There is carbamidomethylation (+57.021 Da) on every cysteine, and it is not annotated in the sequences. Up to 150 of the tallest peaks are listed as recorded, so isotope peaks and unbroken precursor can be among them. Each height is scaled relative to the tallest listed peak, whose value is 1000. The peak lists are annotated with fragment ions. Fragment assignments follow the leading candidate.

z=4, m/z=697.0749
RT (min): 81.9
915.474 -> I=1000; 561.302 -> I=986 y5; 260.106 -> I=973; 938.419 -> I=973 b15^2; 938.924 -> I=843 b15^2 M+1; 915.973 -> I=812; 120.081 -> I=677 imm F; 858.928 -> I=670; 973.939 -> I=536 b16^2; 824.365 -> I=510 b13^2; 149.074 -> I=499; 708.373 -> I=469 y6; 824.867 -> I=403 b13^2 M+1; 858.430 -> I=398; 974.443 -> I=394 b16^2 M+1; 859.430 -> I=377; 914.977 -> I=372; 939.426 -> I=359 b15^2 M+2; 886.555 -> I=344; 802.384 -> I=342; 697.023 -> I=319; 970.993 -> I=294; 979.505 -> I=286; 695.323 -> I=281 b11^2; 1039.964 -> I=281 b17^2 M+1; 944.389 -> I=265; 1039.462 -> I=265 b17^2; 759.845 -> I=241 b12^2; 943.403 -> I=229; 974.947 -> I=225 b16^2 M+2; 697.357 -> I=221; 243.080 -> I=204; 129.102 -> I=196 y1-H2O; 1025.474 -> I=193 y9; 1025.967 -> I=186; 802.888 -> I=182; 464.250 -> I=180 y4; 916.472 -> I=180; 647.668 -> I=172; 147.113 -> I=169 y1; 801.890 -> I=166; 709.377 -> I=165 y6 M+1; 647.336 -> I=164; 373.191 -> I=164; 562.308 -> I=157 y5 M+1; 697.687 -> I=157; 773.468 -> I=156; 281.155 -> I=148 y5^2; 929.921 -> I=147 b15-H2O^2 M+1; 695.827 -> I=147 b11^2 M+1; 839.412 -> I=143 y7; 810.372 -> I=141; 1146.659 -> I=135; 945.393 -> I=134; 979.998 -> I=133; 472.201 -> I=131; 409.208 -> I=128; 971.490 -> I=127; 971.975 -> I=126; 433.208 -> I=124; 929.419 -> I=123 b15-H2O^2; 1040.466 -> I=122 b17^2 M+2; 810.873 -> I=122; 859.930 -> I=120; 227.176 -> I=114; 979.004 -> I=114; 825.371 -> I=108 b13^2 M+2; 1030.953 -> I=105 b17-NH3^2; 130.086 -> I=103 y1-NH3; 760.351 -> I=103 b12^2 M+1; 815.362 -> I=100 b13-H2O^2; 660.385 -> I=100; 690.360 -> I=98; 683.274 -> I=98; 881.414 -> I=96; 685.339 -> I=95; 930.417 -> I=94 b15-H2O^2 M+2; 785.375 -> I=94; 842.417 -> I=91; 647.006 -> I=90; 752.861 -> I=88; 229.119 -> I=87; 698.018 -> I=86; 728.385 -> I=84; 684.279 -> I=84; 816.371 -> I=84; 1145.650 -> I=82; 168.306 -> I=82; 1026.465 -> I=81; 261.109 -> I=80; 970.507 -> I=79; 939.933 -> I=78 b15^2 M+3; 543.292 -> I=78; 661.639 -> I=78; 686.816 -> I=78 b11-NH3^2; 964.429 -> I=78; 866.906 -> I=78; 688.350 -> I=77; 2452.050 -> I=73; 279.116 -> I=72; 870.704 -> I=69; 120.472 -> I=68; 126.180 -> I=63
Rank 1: EIDERNRPYTDEELDAMFPPGYK
Conf.: 90%
PTMs: none
Molecular formula: C122H181N31O42S
Mass error: +0.1 ppm
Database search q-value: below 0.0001
Order not fixed by the main ion series: E1-D11, P20-Y22

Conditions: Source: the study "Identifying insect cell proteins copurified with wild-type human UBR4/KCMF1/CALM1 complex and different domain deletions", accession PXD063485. The origin of the sample is Trichoplusia ni. Proteins were cut into peptides with trypsin. Peptides were fragmented with HCD and the spectra were recorded on Orbitrap Exploris 480.